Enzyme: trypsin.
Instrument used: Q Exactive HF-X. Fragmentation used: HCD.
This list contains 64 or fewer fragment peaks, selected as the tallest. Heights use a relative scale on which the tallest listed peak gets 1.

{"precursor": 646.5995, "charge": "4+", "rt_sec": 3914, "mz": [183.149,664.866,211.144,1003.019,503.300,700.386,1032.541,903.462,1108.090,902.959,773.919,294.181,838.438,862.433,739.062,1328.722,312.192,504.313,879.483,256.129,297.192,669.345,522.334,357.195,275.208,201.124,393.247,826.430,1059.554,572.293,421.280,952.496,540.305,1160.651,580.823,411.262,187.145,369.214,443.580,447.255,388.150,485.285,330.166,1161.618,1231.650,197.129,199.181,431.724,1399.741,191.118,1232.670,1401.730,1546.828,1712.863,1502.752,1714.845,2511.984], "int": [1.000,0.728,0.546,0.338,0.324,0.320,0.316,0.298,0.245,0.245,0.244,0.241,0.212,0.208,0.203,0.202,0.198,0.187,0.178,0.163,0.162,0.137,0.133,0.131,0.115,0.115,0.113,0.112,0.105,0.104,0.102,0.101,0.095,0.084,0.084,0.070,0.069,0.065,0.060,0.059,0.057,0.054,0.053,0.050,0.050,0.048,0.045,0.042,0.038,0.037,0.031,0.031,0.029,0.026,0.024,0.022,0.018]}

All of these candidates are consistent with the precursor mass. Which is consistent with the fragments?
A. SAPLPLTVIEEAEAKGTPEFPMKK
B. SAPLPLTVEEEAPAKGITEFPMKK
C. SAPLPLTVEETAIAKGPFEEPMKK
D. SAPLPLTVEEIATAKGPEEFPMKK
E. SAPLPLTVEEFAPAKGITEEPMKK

The answer is E, SAPLPLTVEEFAPAKGITEEPMKK. Tally of matched b and y ions: 10 for A, 13 for B, 13 for C, 13 for D and 22 for E.

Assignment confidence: 0.99
Identified fragments: 183.149 is internal PL-CO; 201.124 is internal TV; 211.144 is internal PL; 256.129 is b3+; 275.208 is y2+; 294.181 is internal PLT-H2O; 297.192 is internal PAK; 312.192 is internal PLT; 330.166 is internal TVE; 357.195 is internal PMK; 369.214 is b4+; 411.262 is internal PLTV; 421.280 is internal PLPL; 431.724 is y7++; 443.580 is y12+++; 503.300 is y4+; 540.305 is internal PLTVE; 580.823 is y10++; 664.866 is y12++; 669.345 is internal PLTVEE; 700.386 is y13++; 739.062 is y20+++; 773.919 is y14++; 838.438 is y15++; 862.433 is y7+; 902.959 is y16++; 903.462 is y16++ isotope; 952.496 is y17++; 1003.019 is y18++; 1032.541 is y9+; 1059.554 is y19++; 1108.090 is y20++; 1160.651 is y10+; 1328.722 is y12+; 1546.828 is y14+